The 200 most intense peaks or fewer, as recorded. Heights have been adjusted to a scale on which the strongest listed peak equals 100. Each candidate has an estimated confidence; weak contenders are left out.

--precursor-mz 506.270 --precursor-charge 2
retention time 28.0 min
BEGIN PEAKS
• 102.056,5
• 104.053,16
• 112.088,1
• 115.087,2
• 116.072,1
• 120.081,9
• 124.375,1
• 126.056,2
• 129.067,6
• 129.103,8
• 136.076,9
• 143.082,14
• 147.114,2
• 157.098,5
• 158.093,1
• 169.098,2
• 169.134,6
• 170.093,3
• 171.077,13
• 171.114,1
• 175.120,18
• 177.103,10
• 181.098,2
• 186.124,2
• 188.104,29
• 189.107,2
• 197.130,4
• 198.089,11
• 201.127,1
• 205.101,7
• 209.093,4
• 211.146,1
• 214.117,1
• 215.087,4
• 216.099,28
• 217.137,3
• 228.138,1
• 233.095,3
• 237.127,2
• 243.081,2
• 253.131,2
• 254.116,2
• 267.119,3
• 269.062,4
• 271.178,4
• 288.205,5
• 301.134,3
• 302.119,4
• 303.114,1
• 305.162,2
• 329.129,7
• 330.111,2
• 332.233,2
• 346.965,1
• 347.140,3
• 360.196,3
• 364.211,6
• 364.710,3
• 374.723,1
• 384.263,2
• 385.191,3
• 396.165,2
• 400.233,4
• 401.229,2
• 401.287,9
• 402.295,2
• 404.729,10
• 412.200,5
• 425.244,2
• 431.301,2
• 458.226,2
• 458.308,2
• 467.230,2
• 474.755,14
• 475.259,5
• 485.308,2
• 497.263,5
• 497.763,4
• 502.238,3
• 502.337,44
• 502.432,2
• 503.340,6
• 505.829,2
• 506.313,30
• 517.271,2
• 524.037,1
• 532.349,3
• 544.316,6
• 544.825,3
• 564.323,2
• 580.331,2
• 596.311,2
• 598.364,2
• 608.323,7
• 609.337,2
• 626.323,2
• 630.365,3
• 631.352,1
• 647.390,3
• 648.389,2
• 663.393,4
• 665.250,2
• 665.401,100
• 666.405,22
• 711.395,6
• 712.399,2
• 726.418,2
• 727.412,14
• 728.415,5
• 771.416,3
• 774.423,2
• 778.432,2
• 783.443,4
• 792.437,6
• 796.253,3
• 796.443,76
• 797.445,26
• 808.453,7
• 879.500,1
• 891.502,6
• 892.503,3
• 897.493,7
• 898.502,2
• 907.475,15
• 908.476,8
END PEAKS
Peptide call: NTMYTLLR
How sure: 99%
Could also be: none in contention
Modified residues: none | Calculated monoisotopic mass: 1010.5219 Da | Share of listed intensity explained: 55% | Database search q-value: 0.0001 | Order taken from the database: none
Matched peaks:
- 104.053: immonium M
- 112.088: immonium R-NH3
- 136.076: immonium Y
- 158.093: y1-NH3
- 175.120: y1
- 188.104: a2
- 189.107: a2 iso1
- 198.089: b2-H2O
- 205.101: int(TM-CO)
- 215.087: int(TM-H2O)
- 216.099: b2
- 233.095: int(TM)
- 271.178: y2-NH3
- 288.205: y2
- 329.129: b3-H2O
- 330.111: b3-NH3
- 347.140: b3
- 384.263: y3-NH3
- 401.287: y3
- 402.295: y3 iso1
- 485.308: y4-NH3
- 497.263: parent-H2O^2
- 497.763: parent-H2O^2 iso1
- 502.337: y4
- 503.340: y4 iso1
- 647.390: y5-H2O
- 648.389: y5-H2O iso1
- 665.401: y5
- 666.405: y5 iso1
- 778.432: y6-H2O
- 796.443: y6
- 797.445: y6 iso1
- 897.493: y7
- 898.502: y7 iso1

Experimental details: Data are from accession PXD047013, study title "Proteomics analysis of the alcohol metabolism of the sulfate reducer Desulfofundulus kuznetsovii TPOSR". The sample comes from Desulfofundulus sp. TPOSR. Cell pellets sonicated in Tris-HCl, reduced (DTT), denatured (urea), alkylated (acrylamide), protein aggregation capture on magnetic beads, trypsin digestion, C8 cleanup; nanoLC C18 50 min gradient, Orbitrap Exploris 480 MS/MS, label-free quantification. Experimental condition: strain: TPOSR (DSM 110707); genome: GCF_011393055.1; material: cells; treatment: lactate (20 mM) as electron donor; time: mid-exponential phase. Digestion protease: trypsin. Mass spectrometer Orbitrap Exploris 480, fragmentation HCD.